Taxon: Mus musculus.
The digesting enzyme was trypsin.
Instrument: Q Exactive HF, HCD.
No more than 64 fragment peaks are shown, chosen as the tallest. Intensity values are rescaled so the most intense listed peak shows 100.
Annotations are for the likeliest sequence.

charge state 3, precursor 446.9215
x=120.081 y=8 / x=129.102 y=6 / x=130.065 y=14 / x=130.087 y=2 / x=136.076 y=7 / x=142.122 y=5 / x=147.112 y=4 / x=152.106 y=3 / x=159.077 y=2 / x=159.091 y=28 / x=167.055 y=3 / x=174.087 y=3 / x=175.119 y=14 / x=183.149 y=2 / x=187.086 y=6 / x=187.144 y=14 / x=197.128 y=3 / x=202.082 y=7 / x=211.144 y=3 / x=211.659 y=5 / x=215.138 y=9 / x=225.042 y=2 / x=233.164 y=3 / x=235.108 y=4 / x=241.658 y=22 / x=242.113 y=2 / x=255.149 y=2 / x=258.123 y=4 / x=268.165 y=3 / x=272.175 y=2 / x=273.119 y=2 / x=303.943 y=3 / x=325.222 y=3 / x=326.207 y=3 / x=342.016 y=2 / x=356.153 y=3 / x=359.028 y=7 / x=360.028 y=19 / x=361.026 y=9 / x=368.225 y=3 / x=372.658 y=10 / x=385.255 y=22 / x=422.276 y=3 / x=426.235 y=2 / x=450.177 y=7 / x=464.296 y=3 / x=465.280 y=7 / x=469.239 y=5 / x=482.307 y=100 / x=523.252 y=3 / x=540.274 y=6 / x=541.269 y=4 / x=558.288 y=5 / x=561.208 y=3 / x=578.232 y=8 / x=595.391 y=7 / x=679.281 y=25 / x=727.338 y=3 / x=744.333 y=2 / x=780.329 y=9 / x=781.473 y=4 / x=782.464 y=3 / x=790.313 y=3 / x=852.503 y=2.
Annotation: 175.119 -> y1+ | 385.255 -> y3+ | 482.307 -> y4+ | 241.658 -> y4++ | 595.391 -> y5+ | 781.473 -> y6+ | 852.503 -> y7+ | 202.082 -> b2+ | 273.119 -> b3+ | 558.288 -> b6+ | 368.225 -> y3-NH3+ | 464.296 -> y4-H2O+ | 465.280 -> y4-NH3+ | 356.153 -> b4-H2O+ | 469.239 -> b5-H2O+ | 540.274 -> b6-H2O+ | 727.338 -> b7-NH3+ | 174.087 -> a2+ | 159.077 -> internal-SA | 183.149 -> internal-LP-CO | 187.144 -> internal-TL-CO | 197.128 -> internal-TL-H2O | 211.144 -> internal-LP | 215.138 -> internal-TL | 258.123 -> internal-AW | 159.091 -> immonium W
Proposed sequence: NSATLAWLPPLR
Confidence in the match: 99%
Mods: none
Elemental formula: C62H99N17O16
Mass error: -2.2 ppm
Share of listed intensity explained: 58%
Bonds covered: 8 of 11
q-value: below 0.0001
Precursor neutral mass: 1337.743 Da
Order not fixed by the main ion series: N1-S2, T4-L5, P10-L11